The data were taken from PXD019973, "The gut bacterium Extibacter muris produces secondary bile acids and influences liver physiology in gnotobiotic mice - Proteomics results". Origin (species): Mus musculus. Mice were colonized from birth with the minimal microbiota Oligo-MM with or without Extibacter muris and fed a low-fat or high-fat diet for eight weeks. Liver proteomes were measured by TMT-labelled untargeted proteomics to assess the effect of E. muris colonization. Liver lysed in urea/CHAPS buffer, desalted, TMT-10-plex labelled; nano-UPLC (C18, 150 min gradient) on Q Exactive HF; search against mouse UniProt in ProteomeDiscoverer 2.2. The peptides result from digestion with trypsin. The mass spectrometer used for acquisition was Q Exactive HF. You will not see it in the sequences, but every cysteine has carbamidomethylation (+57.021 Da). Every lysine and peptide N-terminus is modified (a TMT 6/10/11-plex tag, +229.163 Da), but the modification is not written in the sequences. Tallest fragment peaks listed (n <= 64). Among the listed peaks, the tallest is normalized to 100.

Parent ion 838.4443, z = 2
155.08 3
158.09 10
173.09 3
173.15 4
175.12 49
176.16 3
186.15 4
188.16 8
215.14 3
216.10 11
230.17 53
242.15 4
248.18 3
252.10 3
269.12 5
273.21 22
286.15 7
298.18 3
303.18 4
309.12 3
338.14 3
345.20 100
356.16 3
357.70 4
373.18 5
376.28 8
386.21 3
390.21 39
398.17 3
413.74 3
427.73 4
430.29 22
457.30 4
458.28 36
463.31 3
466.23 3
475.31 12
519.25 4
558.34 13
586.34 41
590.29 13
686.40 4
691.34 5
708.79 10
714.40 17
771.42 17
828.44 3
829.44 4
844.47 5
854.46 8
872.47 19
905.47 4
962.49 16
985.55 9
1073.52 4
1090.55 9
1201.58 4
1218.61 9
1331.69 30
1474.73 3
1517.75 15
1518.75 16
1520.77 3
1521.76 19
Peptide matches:
#1 DLQQGTLTAESQR (99%)
Mods: only the fixed ones
Formula: C66[13C]4H119N20[15N]O26
Share of listed intensity explained: 77%
Backbone bonds with an ion: 12 of 12
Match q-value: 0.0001
Source protein: 2-oxo-4-hydroxy-4-carboxy-5-ureidoimidazoline decarboxylase (Urad, Q283N4)
Protein positions: 74-86
Neutral mass: 1674.874 Da
Ions assigned: 155.08: int(TA-H2O), 158.09: y1-NH3, 173.09: int(TA), 175.12: y1, 215.14: int(TL), 216.10: int(SQ), 230.17: whole tag, 242.15: int(LQ), 286.15: y2-NH3, 303.18: y2, 345.20: b1, 373.18: y3-NH3, 390.21: y3, 430.29: a2, 458.28: b2, 519.25: y4, 558.34: a3, 586.34: b3, 590.29: y5, 686.40: a4, 691.34: y6, 714.40: b4, 771.42: b5, 829.44: parent-H2O²⁺, 844.47: a6, 854.46: b6-H2O, 872.47: b6, 905.47: y8, 962.49: y9, 985.55: b7, 1073.52: y10-NH3, 1090.55: y10, 1201.58: y11-NH3, 1218.61: y11, 1331.69: y12